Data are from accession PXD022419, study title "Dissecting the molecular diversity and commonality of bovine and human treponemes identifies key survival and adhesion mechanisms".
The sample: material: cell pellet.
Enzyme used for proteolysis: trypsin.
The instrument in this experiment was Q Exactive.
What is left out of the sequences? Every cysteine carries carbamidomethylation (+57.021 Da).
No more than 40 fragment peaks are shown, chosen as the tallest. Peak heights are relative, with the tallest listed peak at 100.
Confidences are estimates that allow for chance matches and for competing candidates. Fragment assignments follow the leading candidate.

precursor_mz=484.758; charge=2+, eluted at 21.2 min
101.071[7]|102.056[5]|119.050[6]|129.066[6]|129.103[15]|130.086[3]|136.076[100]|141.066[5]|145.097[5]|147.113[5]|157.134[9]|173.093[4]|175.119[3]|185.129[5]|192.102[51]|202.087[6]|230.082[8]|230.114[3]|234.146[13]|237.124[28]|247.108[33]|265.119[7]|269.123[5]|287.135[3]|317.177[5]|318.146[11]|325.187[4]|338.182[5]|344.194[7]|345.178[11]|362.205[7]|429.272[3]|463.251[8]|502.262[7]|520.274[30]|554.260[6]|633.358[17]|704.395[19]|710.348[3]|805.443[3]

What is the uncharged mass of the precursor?
967.501 Da, from (m/z − 1.00728) × 2.

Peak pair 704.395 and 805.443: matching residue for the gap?
The gap equals 101.048 and corresponds to threonine (T), which has a residue mass of 101.048.

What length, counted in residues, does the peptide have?
Number of residues: 9.

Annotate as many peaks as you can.
147.113 [y(1)], 234.146 [y(2)], 362.205 [y(3)], 463.251 [y(4)], 520.274 [y(5)], 633.358 [y(6)], 704.395 [y(7)], 805.443 [y(8)], 265.119 [b(2)], 129.103 [y(1)-H2O], 130.086 [y(1)-NH3], 344.194 [y(3)-H2O], 345.178 [y(3)-NH3], 502.262 [y(5)-H2O], 247.108 [b(2)-H2O], 318.146 [b(3)-H2O], 237.124 [a(2)], 145.097 [int. TA-CO], 157.134 [int. AI-CO], 173.093 [int. TA], 185.129 [int. AI], 230.114 [int. TQ], 269.123 [int. GTQ-H2O], 287.135 [int. GTQ], 101.071 [immonium Q], 136.076 [immonium Y]

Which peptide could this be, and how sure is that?
YTAIGTQSK
Estimated confidence: 99%
Other possibilities: none in contention

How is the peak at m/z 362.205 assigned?
The ion y(3) gives the peak at m/z 362.205; it corresponds to the last 3 residues (QSK), charge 1+.

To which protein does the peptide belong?
Peptidase T (pepT, A0A0B7GVF1, Treponema phagedenis), residues 17 to 25.

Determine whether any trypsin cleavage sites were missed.
It has none.

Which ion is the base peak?
Peak m/z 136.076 -> immonium Y: the immonium ion of tyrosine.